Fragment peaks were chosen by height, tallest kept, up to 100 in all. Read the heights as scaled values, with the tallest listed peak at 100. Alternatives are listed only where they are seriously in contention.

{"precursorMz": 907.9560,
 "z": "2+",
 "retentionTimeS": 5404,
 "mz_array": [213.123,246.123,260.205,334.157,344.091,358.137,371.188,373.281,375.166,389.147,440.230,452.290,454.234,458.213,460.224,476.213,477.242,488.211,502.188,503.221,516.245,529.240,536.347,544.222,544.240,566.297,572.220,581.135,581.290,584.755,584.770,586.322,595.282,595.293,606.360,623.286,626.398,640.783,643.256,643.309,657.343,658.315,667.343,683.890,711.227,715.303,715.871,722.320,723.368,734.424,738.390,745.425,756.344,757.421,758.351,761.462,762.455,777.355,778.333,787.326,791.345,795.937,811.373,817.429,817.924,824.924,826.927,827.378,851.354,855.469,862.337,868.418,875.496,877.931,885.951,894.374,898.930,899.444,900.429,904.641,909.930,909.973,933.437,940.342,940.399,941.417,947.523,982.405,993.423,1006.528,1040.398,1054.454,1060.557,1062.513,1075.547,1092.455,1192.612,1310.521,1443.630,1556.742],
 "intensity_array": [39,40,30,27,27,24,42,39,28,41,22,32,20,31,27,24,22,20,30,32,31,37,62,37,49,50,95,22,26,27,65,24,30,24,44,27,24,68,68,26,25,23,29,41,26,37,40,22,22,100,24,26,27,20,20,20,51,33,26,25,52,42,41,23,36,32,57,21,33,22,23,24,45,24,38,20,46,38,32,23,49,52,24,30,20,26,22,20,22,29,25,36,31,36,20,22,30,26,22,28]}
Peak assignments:
| m/z | ion |
|---|---|
| 373.281 | y(3) +LIK |
| 536.347 | y(4) +Y |
| 761.462 | y(6) +PQ |
| 875.496 | y(7) +N |
| 1006.528 | y(8) +M |
| 1192.612 | y(9) +W |
| 375.166 | b(3) +YPN |
| 476.213 | b(4) +T |
| 623.286 | b(5) +F |
| 940.399 | b(7) +WM |
| 1054.454 | b(8) +N |
| 817.429 | y(13)-H2O^2+ |
| 358.137 | b(3)-NH3 |
| 791.345 | b(6)-H2O |
| 898.930 | precursor-H2O^2+ |
| 899.444 | precursor-NH3^2+ |
| 817.924 | y(13)-H2O^2+ isotope |
Rank 1: YPNTFWMNPQYLIK
Chance of being right: 99%
PTMs: none; Elemental formula: C88H123N19O21S; Calculated monoisotopic mass: 1813.8862 Da; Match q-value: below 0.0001; Protein's organism: Homo sapiens; Neutral mass: 1813.897 Da; Peptide ends: one end was not made by the enzyme

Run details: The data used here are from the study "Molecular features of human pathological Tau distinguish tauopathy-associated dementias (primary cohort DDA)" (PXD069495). Species sampled: Homo sapiens. The sample: material: cerebral cortex; clinical group: chronic traumatic encephalopathy; extract: sarkosyl-insoluble fraction. Proteolytic enzyme: trypsin. Recorded on timsTOF Pro.